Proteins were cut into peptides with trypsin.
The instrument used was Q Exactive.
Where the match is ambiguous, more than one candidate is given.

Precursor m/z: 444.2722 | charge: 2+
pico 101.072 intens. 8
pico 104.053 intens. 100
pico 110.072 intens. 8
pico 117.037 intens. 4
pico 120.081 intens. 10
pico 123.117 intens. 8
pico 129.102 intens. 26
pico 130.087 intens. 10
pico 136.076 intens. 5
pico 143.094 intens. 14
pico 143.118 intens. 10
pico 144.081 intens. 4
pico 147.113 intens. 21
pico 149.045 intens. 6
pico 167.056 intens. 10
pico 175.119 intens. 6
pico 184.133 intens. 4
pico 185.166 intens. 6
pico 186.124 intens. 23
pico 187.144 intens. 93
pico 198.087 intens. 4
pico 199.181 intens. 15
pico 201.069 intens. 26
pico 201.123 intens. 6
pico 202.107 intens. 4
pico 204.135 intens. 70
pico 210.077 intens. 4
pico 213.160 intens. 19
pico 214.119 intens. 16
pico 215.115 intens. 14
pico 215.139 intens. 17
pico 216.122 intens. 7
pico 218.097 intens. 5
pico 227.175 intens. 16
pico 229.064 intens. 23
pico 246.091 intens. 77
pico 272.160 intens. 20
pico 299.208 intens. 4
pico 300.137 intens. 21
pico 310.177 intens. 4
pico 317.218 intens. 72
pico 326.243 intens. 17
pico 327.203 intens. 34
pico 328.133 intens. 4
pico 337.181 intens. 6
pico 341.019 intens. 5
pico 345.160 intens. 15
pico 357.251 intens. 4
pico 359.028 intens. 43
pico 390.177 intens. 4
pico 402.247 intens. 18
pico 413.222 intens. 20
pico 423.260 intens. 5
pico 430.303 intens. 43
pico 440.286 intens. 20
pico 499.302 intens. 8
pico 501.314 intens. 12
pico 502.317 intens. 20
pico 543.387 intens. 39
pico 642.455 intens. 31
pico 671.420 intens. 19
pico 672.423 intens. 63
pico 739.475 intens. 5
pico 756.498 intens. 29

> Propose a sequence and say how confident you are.
MNVLIIGK
Confidence: confident

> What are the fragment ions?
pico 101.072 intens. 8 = ?
pico 104.053 intens. 100 = imm. M
pico 110.072 intens. 8 = ?
pico 117.037 intens. 4 = ?
pico 120.081 intens. 10 = ?
pico 123.117 intens. 8 = ?
pico 129.102 intens. 26 = y1-H2O
pico 130.087 intens. 10 = y1-NH3
pico 136.076 intens. 5 = ?
pico 143.094 intens. 14 = ?
pico 143.118 intens. 10 = ?
pico 144.081 intens. 4 = ?
pico 147.113 intens. 21 = y1
pico 149.045 intens. 6 = ?
pico 167.056 intens. 10 = ?
pico 175.119 intens. 6 = ?
pico 184.133 intens. 4 = ?
pico 185.166 intens. 6 = int(VL-CO)
pico 186.124 intens. 23 = y2-H2O
pico 187.144 intens. 93 = ?
pico 198.087 intens. 4 = ?
pico 199.181 intens. 15 = int(LI-CO)
pico 201.069 intens. 26 = ?
pico 201.123 intens. 6 = ?
pico 202.107 intens. 4 = ?
pico 204.135 intens. 70 = y2
pico 210.077 intens. 4 = ?
pico 213.160 intens. 19 = int(VL)
pico 214.119 intens. 16 = int(NV)
pico 215.115 intens. 14 = ?
pico 215.139 intens. 17 = ?
pico 216.122 intens. 7 = ?
pico 218.097 intens. 5 = a2
pico 227.175 intens. 16 = int(LI)
pico 229.064 intens. 23 = b2-NH3
pico 246.091 intens. 77 = b2
pico 272.160 intens. 20 = ?
pico 299.208 intens. 4 = y3-H2O
pico 300.137 intens. 21 = ?
pico 310.177 intens. 4 = ?
pico 317.218 intens. 72 = y3
pico 326.243 intens. 17 = int(VLI)
pico 327.203 intens. 34 = int(NVL)
pico 328.133 intens. 4 = b3-NH3
pico 337.181 intens. 6 = ?
pico 341.019 intens. 5 = ?
pico 345.160 intens. 15 = b3
pico 357.251 intens. 4 = ?
pico 359.028 intens. 43 = ?
pico 390.177 intens. 4 = ?
pico 402.247 intens. 18 = ?
pico 413.222 intens. 20 = ?
pico 423.260 intens. 5 = ?
pico 430.303 intens. 43 = y4
pico 440.286 intens. 20 = int(NVLI)
pico 499.302 intens. 8 = ?
pico 501.314 intens. 12 = ?
pico 502.317 intens. 20 = ?
pico 543.387 intens. 39 = y5
pico 642.455 intens. 31 = y6
pico 671.420 intens. 19 = ?
pico 672.423 intens. 63 = ?
pico 739.475 intens. 5 = y7-NH3
pico 756.498 intens. 29 = y7

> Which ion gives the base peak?
The ion at m/z 104.053 is imm. M, corresponding to the immonium ion of methionine.

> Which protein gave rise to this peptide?
Phosphoribosylamine--glycine ligase (purD, P12039), residues 1 to 8.

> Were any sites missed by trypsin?
The peptide contains none.

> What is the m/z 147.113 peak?
The peak at m/z 147.113 belongs to y1, i.e. the last residue (K), charge 1+.